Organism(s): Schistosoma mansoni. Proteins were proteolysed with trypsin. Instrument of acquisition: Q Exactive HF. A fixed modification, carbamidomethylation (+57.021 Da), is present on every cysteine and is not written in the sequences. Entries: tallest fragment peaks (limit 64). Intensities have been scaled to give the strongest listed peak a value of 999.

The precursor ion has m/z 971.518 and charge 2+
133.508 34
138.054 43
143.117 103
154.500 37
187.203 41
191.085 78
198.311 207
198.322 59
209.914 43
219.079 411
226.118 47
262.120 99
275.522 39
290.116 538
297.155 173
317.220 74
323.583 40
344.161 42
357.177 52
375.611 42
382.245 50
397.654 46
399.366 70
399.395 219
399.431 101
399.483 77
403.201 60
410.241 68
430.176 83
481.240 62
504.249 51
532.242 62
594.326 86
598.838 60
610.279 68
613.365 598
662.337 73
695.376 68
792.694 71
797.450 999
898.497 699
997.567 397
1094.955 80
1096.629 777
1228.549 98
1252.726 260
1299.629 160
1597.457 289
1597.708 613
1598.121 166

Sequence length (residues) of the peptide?
The peptide has 20 residues.

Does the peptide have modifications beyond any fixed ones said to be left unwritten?
Modified: yes (oxidation on M1).

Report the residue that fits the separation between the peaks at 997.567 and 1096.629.
They sit 99.062 apart, and that matches valine (V) (residue mass 99.068).

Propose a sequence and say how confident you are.
1. M[Oxidation]AALESAGVVVTPSPAQIGK - confident

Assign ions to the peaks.
191.09 = a2, 219.08 = b2, 226.12 = b3-64, 262.12 = a3, 290.12 = b3, 297.16 = internal PAQ, 317.22 = y3, 403.20 = b4, 410.24 = internal PAQI, 481.24 = internal PSPAQ, 504.25 = a5, 532.24 = b5, 594.33 = internal PSPAQI, 613.37 = y6, 797.45 = y8, 898.50 = y9, 997.57 = y10, 1096.63 = y11, 1252.73 = y13

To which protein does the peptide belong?
Succinate--CoA ligase [ADP/GDP-forming] subunit alpha, mitochondrial (G4VI16), residues 316 to 335.

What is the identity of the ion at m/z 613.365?
Peak at m/z 613.365, assigned y6: the last 6 residues (PAQIGK), charge 1+.

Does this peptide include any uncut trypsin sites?
No missed cleavages.

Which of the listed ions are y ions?
y3, y6, y8, y9, y10, y11 and y13.